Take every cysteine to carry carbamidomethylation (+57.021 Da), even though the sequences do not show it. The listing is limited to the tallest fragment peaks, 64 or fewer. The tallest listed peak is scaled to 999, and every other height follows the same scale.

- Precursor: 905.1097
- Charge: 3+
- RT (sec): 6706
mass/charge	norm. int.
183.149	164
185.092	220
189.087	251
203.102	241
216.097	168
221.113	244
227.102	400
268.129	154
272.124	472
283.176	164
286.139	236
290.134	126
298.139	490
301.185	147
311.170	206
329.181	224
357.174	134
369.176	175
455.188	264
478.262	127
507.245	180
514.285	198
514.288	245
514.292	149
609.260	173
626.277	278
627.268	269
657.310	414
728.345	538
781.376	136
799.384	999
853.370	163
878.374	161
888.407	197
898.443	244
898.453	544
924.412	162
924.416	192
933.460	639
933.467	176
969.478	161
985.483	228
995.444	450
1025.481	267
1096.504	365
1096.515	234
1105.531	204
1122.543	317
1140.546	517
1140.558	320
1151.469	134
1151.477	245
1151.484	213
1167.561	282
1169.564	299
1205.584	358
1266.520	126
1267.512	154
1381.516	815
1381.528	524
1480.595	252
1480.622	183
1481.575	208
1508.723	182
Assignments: 185.092 (b2-H2O) | 203.102 (b2) | 221.113 (y2) | 286.139 (b3-H2O) | 290.134 (y3-H2O) | 514.288 (b5) | 1122.543 (b11-H2O) | 1140.558 (b11) | 1205.584 (y12) | 1508.723 (b15)
Potential peptides:
1) TTTPIPNNETAPEAAPSTIEEAAVSTT	60%
Neutral mass: 2712.307 Da

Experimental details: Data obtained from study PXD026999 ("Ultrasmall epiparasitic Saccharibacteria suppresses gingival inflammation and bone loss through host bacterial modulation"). This one is from Schaalia odontolytica. Proteins were subjected to digestion with trypsin. Tandem mass spectra were obtained on Orbitrap Fusion.